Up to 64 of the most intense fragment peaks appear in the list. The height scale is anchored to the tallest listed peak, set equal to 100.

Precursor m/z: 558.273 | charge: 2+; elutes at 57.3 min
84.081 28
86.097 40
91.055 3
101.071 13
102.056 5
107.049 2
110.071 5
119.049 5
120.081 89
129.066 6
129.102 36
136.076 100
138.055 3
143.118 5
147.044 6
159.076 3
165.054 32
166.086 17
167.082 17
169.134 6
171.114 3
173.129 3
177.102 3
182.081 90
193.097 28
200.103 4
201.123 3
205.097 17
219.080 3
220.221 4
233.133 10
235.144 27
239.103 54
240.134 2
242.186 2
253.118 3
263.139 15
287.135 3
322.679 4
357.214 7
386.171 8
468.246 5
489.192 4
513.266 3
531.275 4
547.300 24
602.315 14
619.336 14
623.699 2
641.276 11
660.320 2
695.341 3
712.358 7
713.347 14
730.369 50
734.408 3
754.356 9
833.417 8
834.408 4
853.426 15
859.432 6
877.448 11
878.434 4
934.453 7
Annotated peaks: 84.081 (imm(K-NH3)), 86.097 (imm(L/I)), 101.071 (imm(Q)), 120.081 (imm(F)), 136.076 (imm(Y)), 159.076 (SA internal), 177.102 (FG-CO internal), 182.081 (y1), 200.103 (AQ internal), 205.097 (FG internal), 239.103 (y2), 242.186 (b2), 287.135 (SAQ internal), 357.214 (b3), 386.171 (y3), 513.266 (b5-H2O), 531.275 (b5), 602.315 (b6), 712.358 (b7-H2O), 713.347 (b7-NH3), 730.369 (b7), 859.432 (b8-H2O), 877.448 (b8), 934.453 (b9)
Sequence: KLDSSAQFGY [99%]
PTMs: none | Calculated mass: 1114.5295 Da | Share of listed intensity explained: 62% | Protein match: DNA mismatch repair protein Msh2 (MSH2, P43246) | Residues: 512-521

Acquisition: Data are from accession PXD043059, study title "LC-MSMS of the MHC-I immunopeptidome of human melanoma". Species: Homo sapiens. Sample conditions: extract: MHC class I immunoprecipitated peptides. No protease step here; the peptides were measured undigested. The measurements were made on orbitrap.